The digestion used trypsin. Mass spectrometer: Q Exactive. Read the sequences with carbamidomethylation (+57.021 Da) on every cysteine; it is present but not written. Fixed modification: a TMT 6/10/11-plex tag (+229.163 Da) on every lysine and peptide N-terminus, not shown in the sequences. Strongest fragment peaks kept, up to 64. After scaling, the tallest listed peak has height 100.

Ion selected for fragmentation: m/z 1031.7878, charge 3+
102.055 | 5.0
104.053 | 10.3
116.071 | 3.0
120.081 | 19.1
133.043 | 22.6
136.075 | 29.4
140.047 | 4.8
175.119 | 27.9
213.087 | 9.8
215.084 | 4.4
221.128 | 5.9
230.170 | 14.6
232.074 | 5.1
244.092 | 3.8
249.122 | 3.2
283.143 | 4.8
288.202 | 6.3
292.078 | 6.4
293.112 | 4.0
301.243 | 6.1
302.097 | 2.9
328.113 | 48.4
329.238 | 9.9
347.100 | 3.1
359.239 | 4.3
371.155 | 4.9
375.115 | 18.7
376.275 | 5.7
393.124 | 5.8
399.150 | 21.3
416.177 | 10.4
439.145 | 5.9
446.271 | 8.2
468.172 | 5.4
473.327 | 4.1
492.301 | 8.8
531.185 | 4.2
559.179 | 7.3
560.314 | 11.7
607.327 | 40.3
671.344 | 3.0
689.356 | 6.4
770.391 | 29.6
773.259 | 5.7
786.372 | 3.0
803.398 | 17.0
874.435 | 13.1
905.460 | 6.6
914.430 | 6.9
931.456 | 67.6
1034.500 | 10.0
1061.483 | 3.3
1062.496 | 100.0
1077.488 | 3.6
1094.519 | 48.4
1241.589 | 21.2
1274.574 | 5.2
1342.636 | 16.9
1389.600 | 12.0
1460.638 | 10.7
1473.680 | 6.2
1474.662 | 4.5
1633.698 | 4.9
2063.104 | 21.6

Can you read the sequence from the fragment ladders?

The precursor m/z of 1031.7878 at charge 3+ translates to a neutral mass of 3092.342 Da.

y ions in order from the C-terminus, measured from water plus a proton (19.018):
y1 175.119: +156.101 = R
y2 288.202: +113.083 = L/I
y3 359.239: +71.037 = A
y4 446.271: +87.032 = S
y5 560.314: +114.043 = N
y6 689.356: +129.042 = E
y7 803.398: +114.042 = N
y8 874.435: +71.037 = A
y9 931.456: +57.021 = G
y10 1094.519: +163.063 = Y
y11 1241.589: +147.070 = F
y12 1342.636: +101.047 = T
y13 1473.680: +131.044 = M
y14 1633.698: +160.018 = C(+57.02)
Subtracting the last y ion from MH+: 1459.65 = an open gap

b-ion ladder, read starting at the N-terminus, from a single proton (1.007):
b1 329.238: +328.231 = V with the terminal +229.16
b2 492.301: +163.063 = Y
b3 607.327: +115.026 = D
b4 770.391: +163.064 = Y
b6 1062.496: +292.105 = perhaps E + Y (order unknown)
b8 1274.574: +212.078 = perhaps D + P (order unknown)
b9 1389.600: +115.026 = D
b10 1460.638: +71.038 = A

Result: VYDY[gap 292.105][gap 212.078]DACMTFYGANENSALR, incomplete where a mass is shown. Read L as L or I.

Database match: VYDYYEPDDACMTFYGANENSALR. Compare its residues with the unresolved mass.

The gap of 292.105 is YE, calculated 292.106.
The gap of 212.078 is PD, calculated 212.080.
Whole peptide: calculated 3092.337 Da, measured 3092.342.

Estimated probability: 0.99
Peak labels: 1062.496 is b6+, 931.456 is y9+, 328.113 is int. PDD, 1094.519 is y10+, 607.327 is b3+, 770.391 is b4+, 136.075 is imm Y, 175.119 is y1+, 133.043 is imm C(cam), 399.150 is int. PDDA, 1241.589 is y11+, 120.081 is imm F, 375.115 is int. CMT-H2O, 803.398 is y7+, 1342.636 is y12+, 230.170 is cleaved tag, 874.435 is y8+, 1389.600 is b9+, 560.314 is y5+, 1460.638 is b10+, 104.053 is imm M, 1034.500 is a6+, 329.238 is b1+, 213.087 is int. PD, 492.301 is b2+, 446.271 is y4+, 559.179 is int. PDDAC, 914.430 is y9-NH3+, 292.078 is int. CM, 689.356 is y6+, 288.202 is y2+, 1473.680 is y13+, 301.243 is a1+, 221.128 is int. TF-CO, 393.124 is int. CMT, 1274.574 is b8+, 232.074 is int. AC, 102.055 is imm E, 1633.698 is y14+, 359.239 is y3+, 293.112 is int. YE, 244.092 is int. NE, 1077.488 is y10-NH3+, 249.122 is int. TF, 347.100 is int. DAC, 671.344 is y6-H2O+, 786.372 is y7-NH3+, 302.097 is int. DDA